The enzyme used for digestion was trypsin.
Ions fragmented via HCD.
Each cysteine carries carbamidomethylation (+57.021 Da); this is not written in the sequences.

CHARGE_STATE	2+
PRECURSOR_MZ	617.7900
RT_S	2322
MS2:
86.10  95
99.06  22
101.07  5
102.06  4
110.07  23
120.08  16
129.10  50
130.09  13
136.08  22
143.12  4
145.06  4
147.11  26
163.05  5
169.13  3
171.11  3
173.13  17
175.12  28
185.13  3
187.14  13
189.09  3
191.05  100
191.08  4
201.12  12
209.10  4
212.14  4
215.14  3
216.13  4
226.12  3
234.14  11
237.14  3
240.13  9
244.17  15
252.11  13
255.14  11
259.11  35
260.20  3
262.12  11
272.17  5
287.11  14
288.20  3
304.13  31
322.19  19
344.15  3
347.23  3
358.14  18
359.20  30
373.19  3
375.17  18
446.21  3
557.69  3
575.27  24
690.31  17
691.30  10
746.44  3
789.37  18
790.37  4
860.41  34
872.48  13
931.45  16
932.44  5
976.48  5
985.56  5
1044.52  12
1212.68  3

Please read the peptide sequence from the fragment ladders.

The precursor, m/z 617.7900 with charge state 2+, has neutral mass 1233.565 Da.

Beginning at water plus a proton (19.018), read the y ions from the C-terminus:
y1 175.12: +156.10 = R
y2 272.17: +97.05 = P
y3 359.20: +87.03 = S
y5 575.27: +216.07 = a gap that may be D + T, or E + S (this step gives no order)
y6 690.31: +115.04 = D
y7 789.37: +99.06 = V
y8 860.41: +71.04 = A
y9 931.45: +71.04 = A
y10 1044.52: +113.07 = L/I
The gap from the last y ion to the whole peptide (MH+) is 190.05, which corresponds to M(+15.99) with the terminal +43.01

We read the b series from the N-terminus, starting from a proton (1.007):
b1 191.05: +190.04 = M(+15.99) with the terminal +43.01
b2 304.13: +113.08 = L/I
b3 375.17: +71.04 = A
b4 446.21: +71.04 = A

Partial sequence: [Carbamyl]-M[Oxidation]LAAVD(216.07 Da)SPR. Read L as L or I.

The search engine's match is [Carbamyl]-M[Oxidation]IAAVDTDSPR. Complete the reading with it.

- TD: calculated 216.075, observed 216.07
Its calculated mass is 1233.566 Da, and the precursor gives 1233.565.

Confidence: 0.99
Assigned peaks: b1+ (191.05), L/I immonium (86.10), y8+ (860.41), b2+ (304.13), y3+ (359.20), y1+ (175.12), y5+ (575.27), y7+ (789.37), b3+ (375.17), y6+ (690.31), y9+ (931.45), y10+ (1044.52), y2-NH3+ (255.14), b2-CH4SO+ (240.13), a1+ (163.05), y2+ (272.17), AV-CO internal (143.12), b4+ (446.21), IA internal (185.13), AV internal (171.11)